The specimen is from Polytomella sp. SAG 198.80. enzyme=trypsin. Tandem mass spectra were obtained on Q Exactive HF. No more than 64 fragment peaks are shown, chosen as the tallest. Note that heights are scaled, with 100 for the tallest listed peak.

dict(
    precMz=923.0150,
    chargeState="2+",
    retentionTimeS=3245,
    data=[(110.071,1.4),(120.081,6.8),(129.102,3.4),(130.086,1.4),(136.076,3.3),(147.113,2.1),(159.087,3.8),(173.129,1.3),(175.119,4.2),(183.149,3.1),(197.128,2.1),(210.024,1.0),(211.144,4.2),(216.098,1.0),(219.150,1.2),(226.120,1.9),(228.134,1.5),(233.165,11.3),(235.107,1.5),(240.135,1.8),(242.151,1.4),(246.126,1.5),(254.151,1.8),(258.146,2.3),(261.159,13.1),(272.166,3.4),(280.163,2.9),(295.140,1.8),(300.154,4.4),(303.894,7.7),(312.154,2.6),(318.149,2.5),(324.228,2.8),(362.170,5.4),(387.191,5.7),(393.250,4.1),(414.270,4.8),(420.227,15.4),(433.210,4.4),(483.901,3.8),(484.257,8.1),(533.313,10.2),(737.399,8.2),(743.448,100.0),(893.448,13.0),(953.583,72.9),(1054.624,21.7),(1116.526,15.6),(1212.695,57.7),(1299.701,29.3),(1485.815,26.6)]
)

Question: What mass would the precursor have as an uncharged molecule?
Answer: 1844.015 Da, from (m/z − 1.00728) × 2.

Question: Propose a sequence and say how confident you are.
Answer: {"LFVDASGTTPLPLIC[Carbamidomethyl]IK": 0.99}

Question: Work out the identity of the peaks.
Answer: 147.113 y1, 420.227 y3, 533.313 y4, 743.448 y6, 953.583 y8, 1054.624 y9, 1212.695 y11, 1485.815 y14, 261.159 b2, 129.102 y1-H2O, 130.086 y1-NH3, 233.165 a2, 183.149 int PL-CO, 211.144 int PL, 216.098 int ASG, 300.154 int TTP, 324.228 int LPL, 362.170 int FVD, 433.210 int FVDA, 484.257 int PLIC[Carbamidomethyl], 120.081 imm(F)